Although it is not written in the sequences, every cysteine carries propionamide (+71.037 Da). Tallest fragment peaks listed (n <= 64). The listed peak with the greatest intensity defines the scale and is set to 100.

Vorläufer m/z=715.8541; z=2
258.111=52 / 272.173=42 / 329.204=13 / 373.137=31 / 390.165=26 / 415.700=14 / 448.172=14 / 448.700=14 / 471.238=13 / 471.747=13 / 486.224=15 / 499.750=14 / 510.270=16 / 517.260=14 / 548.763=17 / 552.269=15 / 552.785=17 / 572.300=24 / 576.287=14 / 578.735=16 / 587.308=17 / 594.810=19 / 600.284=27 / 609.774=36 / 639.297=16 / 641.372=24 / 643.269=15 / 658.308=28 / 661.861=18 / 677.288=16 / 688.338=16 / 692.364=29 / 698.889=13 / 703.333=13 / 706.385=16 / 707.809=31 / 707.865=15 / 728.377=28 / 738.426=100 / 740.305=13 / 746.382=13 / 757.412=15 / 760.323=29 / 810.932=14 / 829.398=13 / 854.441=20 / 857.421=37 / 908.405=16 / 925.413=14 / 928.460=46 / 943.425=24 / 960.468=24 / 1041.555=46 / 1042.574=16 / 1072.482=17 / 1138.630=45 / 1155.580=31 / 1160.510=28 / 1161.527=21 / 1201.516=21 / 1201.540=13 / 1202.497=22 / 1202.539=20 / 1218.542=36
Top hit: VLEEEKEAINQE
Reliability: 99%
PTMs: none; Chemical formula: C60H99N15O25; Theoretical neutral mass: 1429.6937 Da; Precursor error: -0.0 ppm; Bond coverage: 8 of 11; Protein match: Microtubule-associated protein 2 (MAP2, P11137); Protein positions: 407-418; Species: Homo sapiens; Peptide ends: one end was not made by the enzyme; Order not fixed by the main ion series: V1-L2, Q11-E12
Matched peaks: 390.165: y3; 703.333: y6; 960.468: y8; 1218.542: y10; 609.774: y10 2+; 471.238: b4; 600.284: b5; 728.377: b6; 857.421: b7; 928.460: b8; 1041.555: b9; 1155.580: b10; 258.111: y2-H2O; 373.137: y3-NH3; 486.224: y4-NH3; 943.425: y8-NH3; 1072.482: y9-NH3; 1201.516: y10-NH3

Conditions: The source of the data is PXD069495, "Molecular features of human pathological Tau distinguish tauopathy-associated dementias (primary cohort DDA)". This sample is of Homo sapiens origin. Sample details: material: cerebral cortex; clinical group: chronic traumatic encephalopathy; extract: sarkosyl-insoluble fraction. Proteins were proteolysed with trypsin. Mass spectrometer used: timsTOF Pro.